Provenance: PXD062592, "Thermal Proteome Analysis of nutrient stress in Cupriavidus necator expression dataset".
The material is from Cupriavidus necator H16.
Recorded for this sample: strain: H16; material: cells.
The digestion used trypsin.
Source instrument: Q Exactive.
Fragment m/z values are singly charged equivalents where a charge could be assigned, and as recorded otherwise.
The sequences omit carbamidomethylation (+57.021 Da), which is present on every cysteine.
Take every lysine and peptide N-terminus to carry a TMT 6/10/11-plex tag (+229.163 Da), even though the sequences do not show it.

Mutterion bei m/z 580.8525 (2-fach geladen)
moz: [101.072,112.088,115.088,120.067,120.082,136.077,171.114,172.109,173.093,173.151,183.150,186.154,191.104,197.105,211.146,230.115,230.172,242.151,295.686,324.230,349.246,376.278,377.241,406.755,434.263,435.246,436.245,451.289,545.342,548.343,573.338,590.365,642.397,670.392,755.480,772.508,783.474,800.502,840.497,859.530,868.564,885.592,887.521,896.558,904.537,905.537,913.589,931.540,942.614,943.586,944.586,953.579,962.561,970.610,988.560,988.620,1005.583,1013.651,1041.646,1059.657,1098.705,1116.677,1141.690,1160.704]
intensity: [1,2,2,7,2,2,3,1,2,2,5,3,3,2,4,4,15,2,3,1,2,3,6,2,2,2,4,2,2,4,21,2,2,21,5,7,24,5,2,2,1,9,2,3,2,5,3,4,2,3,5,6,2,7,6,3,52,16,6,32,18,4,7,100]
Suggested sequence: FGRPLLGAT (99%)
Modifications: only the fixed ones
Chemical formula: C51[13C]4H90N13[15N]O13
Calculated monoisotopic mass: 1159.6916 Da
Mass error: -1.0 ppm
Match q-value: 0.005
Order not fixed by the main ion series: P4-L5
Ions assigned:
- y1, 120.067
- y2, 191.104
- b1, 377.241
- b2, 434.263
- b3, 590.365
- b5, 800.502
- b6, 913.589
- b7, 970.610
- b8, 1041.646
- y2-H2O, 173.093
- y3-H2O, 230.115
- b3-NH3, 573.338
- b4-NH3, 670.392
- b5-NH3, 783.474
- b6-NH3, 896.558
- b7-NH3, 953.579
- a1, 349.246
- a5, 772.508
- a6, 885.592
- a7, 942.614
- a8, 1013.651
- precursor, 1160.704
- internal LGA, 242.151
- internal PLL, 324.230
- Imm-R-NH3, 112.088
- Imm-F, 120.082
- cleaved tag, 230.172